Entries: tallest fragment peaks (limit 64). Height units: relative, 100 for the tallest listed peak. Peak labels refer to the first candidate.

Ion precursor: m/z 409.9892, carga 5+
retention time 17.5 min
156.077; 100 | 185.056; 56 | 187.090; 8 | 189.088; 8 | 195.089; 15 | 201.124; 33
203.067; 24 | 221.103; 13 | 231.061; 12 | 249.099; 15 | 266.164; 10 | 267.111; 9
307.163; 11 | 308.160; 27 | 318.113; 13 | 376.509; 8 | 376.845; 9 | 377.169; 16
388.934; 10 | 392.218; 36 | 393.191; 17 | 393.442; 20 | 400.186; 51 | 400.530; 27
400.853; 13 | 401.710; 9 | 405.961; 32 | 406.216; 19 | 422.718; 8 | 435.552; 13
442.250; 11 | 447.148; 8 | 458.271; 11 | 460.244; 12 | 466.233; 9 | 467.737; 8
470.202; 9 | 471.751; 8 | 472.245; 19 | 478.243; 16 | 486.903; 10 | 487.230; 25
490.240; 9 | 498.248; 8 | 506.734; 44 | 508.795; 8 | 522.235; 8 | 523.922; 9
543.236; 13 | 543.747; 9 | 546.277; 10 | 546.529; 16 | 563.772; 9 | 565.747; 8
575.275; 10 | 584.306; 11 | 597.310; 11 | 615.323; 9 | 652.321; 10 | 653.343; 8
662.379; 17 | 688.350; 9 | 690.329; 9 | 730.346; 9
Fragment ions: 156.077 -> y_1, 203.067 -> a_2, 231.061 -> b_2, 266.164 -> y_2-H2O, 308.160 -> y_5(2+), 460.244 -> y_4-H2O, 471.751 -> y_8(2+), 478.243 -> y_4, 486.903 -> y_13(3+), 597.310 -> y_11(2+), 615.323 -> y_5, 652.321 -> y_12-H2O(2+), 730.346 -> y_6
Top candidate: DDDLEHQGGHVLDHGHKH
Confidence in the match: 0.90
Mods: none; Molecular formula: C85H124N30O30; Mass error: -0.2 ppm; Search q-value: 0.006; Source protein: Kininogen-1 (KNG1, P01042); Protein positions: 480-497; Organism: Homo sapiens; Order not fixed by the main ion series: D3-E5, H6-Q7, G8-H10, V11-L12, G15-K17

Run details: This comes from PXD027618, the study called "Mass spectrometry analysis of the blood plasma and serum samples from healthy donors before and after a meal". Species sampled: Homo sapiens. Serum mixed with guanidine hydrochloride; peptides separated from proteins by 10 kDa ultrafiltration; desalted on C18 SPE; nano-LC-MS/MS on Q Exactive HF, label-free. Digestion: none; peptides measured without protease treatment. Tandem mass spectra were obtained on Q Exactive HF.